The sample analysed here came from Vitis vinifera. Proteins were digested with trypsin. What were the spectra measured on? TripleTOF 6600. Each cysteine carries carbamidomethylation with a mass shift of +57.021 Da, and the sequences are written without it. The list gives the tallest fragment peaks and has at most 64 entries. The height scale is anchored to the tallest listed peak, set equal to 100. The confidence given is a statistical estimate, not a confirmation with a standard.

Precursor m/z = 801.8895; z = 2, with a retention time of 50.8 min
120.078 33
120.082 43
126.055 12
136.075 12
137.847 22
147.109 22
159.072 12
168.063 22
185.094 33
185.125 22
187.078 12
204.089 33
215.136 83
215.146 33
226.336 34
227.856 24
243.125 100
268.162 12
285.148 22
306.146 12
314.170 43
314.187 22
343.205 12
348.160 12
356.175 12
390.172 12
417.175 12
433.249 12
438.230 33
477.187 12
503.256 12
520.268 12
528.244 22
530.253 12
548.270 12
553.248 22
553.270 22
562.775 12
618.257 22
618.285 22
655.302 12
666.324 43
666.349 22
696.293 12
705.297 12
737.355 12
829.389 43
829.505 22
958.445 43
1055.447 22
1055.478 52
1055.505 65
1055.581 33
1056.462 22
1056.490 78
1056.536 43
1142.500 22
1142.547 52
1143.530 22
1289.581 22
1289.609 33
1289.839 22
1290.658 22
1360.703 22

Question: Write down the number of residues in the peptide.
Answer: The peptide has 14 residues.

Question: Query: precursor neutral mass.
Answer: 1601.764 Da, i.e. (m/z − 1.00728) × 2.

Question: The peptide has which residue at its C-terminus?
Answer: Residue: lysine (K).

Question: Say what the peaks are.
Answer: y1 +K (147.109), y4 +SGF (438.230), y5 +D (553.270), y6 +L (666.349), y7 +Y (829.389), y8 +E (958.445), y9 +P (1055.505), y9++ (528.244), y10 +S (1142.547), y11 +F (1289.609), b2 +LE (243.125), b3 +A (314.170), b5 +FS (548.270), y10-H2O++ (562.775), b5-H2O (530.253), a2 (215.136), a5 (520.268), internal AFS (306.146), internal EAF (348.160), internal PEYL (503.256), internal PEYLDS (705.297), Imm-F (120.082), Imm-Y (136.075)

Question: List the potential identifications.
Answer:
- LEAFSPEYLDSGFK | 99%

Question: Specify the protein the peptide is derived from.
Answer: Aldehyde oxidase GLOX (VIT_18s0001g13670, F6GZR4), residues 431 to 444 (other genes whose proteins hold it: 2).

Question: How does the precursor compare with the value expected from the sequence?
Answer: The deviation from the calculated m/z of 801.8879 is +1.9 ppm.

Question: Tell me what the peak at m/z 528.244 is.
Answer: It is y9++ at m/z 528.244: the last 9 residues (PEYLDSGFK), charge 2+.

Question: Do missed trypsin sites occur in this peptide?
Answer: No missed cleavages.